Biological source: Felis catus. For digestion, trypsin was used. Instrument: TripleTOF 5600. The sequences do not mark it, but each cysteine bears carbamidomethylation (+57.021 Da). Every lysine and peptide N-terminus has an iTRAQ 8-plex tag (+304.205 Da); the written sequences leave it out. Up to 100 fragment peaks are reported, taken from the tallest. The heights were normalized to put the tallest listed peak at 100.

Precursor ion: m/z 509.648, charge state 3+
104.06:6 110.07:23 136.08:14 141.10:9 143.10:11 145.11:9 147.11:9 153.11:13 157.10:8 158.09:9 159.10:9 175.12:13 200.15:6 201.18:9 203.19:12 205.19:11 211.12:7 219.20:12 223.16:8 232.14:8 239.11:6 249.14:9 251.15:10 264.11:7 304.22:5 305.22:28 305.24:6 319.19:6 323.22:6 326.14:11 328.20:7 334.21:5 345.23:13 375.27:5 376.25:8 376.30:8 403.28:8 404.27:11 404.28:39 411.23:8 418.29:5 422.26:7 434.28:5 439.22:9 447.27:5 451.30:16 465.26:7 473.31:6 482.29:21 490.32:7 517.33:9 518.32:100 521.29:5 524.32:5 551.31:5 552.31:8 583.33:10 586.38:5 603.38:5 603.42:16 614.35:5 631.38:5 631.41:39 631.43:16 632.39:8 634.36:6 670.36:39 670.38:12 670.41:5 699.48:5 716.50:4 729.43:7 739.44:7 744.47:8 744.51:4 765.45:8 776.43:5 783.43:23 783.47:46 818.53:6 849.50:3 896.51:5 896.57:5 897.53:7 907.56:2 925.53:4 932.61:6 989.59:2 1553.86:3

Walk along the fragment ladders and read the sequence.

Charge 3+ and m/z 509.648 put the neutral mass of the precursor at 1525.922 Da.

Reading from the C-terminal end, the y series starts at water plus a proton (19.018):
y1 175.12: +156.10 = R
y2 232.14: +57.02 = G
y3 345.23: +113.09 = L/I
y4 482.29: +137.06 = H
y5 583.33: +101.04 = T
y6 670.36: +87.03 = S
y8 896.51: +226.15 = maybe L/I + L/I
From the last y ion to the intact peptide (MH+): 630.42 = a stretch of undetermined residues

b ions: N-terminus first, starting mass one proton (1.007):
b1 404.28: +403.27 = V with the terminal +304.21
b2 518.32: +114.04 = N
b3 631.41: +113.09 = L/I

Result: VNL[gap 226.15]STHLGR, incomplete where a mass is shown. Read L as L or I.

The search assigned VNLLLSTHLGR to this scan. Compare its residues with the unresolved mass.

Gap 226.15 -> LL (226.168)
Its calculated mass is 1525.925 Da, and the precursor gives 1525.922.

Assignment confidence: 99%
Labelled peaks: 175.12 = y1 | 232.14 = y2 | 345.23 = y3 | 482.29 = y4 | 583.33 = y5 | 670.36 = y6 | 896.51 = y8 | 404.28 = b1 | 518.32 = b2 | 631.41 = b3 | 158.09 = y1-NH3 | 328.20 = y3-NH3 | 465.26 = y4-NH3 | 765.45 = y7-H2O | 490.32 = a2 | 603.42 = a3 | 326.14 = int(STH) | 110.07 = immonium H | 305.22 = tag ion